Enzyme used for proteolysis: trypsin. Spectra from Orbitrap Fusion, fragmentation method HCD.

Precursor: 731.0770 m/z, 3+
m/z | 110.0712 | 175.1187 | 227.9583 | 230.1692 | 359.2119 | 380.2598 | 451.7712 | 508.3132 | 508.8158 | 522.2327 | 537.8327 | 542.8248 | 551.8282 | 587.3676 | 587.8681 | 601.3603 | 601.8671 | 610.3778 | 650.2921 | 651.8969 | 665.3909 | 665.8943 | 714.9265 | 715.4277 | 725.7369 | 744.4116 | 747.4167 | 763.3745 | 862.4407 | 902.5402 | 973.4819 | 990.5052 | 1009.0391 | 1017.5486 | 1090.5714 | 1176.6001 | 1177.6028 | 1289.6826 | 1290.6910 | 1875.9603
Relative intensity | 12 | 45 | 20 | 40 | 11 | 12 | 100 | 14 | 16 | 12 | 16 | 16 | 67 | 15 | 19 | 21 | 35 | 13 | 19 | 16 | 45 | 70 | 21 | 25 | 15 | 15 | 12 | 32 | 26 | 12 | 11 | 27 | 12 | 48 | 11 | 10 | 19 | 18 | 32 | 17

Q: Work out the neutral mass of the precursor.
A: From (m/z − 1.00728) × 3 we get 2190.209 Da.

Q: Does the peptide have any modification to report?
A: Yes, report a TMT 6/10/11-plex tag on the N-terminus and a TMT 6/10/11-plex tag on K2.

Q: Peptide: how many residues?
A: The peptide is 15 residues long.

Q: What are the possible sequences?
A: (+229.16)-EK(+229.16)ADLSVQVIQMSER (confident)

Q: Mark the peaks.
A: 175.12 is y1; 230.17 is whole tag; 359.21 is b1; 451.77 is b4²⁺; 508.31 is b5²⁺; 508.82 is b5²⁺ M+1; 522.23 is y4; 542.82 is b6-H2O²⁺; 551.83 is b6²⁺; 601.36 is b7²⁺; 650.29 is y5; 665.39 is b8²⁺; 665.89 is b8²⁺ M+1; 714.93 is b9²⁺; 715.43 is b9²⁺ M+1; 763.37 is y6; 862.44 is y7; 902.54 is b4; 973.48 is y8-NH3; 990.51 is y8; 1176.60 is y10; 1289.68 is y11

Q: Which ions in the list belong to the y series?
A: y1, y4, y5, y6, y7, y8, y10 and y11.

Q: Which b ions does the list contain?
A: b1, b4, b5, b6, b7, b8 and b9.

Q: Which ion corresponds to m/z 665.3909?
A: The annotation at m/z 665.3909 is b8²⁺, which stands for the first 8 residues (EKADLSVQ), charge 2+.